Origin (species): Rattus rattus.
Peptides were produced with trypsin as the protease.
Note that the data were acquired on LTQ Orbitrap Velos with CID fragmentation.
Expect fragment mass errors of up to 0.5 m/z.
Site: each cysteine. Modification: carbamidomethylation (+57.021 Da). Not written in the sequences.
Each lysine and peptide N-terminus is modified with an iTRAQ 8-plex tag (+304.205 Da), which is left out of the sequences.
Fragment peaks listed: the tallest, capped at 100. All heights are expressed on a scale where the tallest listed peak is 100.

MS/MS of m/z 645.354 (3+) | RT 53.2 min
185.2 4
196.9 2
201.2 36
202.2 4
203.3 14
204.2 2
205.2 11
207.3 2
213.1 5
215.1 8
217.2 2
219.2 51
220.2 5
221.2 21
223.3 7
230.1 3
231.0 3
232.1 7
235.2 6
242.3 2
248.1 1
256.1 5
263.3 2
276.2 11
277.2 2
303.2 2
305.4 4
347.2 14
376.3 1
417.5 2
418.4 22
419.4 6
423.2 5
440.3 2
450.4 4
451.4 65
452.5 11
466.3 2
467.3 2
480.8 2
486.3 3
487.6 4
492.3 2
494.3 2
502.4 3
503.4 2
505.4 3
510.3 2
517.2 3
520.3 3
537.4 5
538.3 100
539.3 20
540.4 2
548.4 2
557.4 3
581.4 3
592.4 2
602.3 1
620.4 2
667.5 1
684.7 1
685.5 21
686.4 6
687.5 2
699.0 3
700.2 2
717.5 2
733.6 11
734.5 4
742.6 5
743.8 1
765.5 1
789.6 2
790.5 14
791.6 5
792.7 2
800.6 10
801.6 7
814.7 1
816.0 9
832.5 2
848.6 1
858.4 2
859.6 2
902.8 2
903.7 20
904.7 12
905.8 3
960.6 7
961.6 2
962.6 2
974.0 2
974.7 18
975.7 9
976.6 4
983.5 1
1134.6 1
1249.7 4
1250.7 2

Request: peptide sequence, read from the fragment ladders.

The 3+ precursor at m/z 645.354 corresponds to a neutral mass of 1933.040 Da.

y series, C-terminal end first, starting from the mass of water plus a proton (19.018):
y1 451.4: +432.4 = K(+304.21)
y2 538.3: +86.9 = S
y3 685.5: +147.2 = F
y4 800.6: +115.1 = D
y5 960.6: +160.0 = C(+57.02)
Step from the last y ion to MH+: 973.4 = a gap that this step does not resolve

b series | from N-terminus | start H+ (1.007):
b1 418.4: +417.4 = L/I with the terminal +304.21
b2 505.4: +87.0 = S
b3 620.4: +115.0 = D
b5 790.5: +170.1 = a gap that could be A + V, or G + L/I
b6 903.7: +113.2 = L/I
b7 974.7: +71.0 = A
b9 1249.7: +275.0 = a gap that could be C(+57.02) + D, or F + Q, or M(+15.99) + Q
(MH+ - H2O) less the final b ion: 666.3 = a gap that this step does not resolve

These singly charged ions give only part of the sequence: LSD{170.1}LACDFSK. Any L could be I.

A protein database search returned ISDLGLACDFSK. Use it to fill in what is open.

LG accounts for the 170.1 gap (calc. 170.106).
Total: 1933.044 Da calculated, 1933.040 Da from the precursor.

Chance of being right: 99%
Peak identities:
| m/z | ion |
|---|---|
| 538.3 | y2+ |
| 451.4 | y1+ |
| 418.4 | b1+ |
| 685.5 | y3+ |
| 539.3 | y2+ isotope |
| 903.7 | b6+ |
| 974.7 | b7+ |
| 790.5 | b5+ |
| 904.7 | b6+ isotope |
| 733.6 | b4+ or b11-H2O++ |
| 800.6 | y4+ |
| 975.7 | b7+ isotope |
| 960.6 | y5+ |
| 801.6 | y4+ isotope |
| 419.4 | b1+ isotope |
| 686.4 | y3+ isotope |
| 791.6 | b5+ isotope |
| 742.6 | b11++ |
| 1249.7 | b9+ |
| 699.0 | b10++ |
| 505.4 | b2+ |
| 480.8 | y5++ |
| 620.4 | b3+ |
| 1250.7 | b9+ isotope |
| 961.6 | y5+ isotope |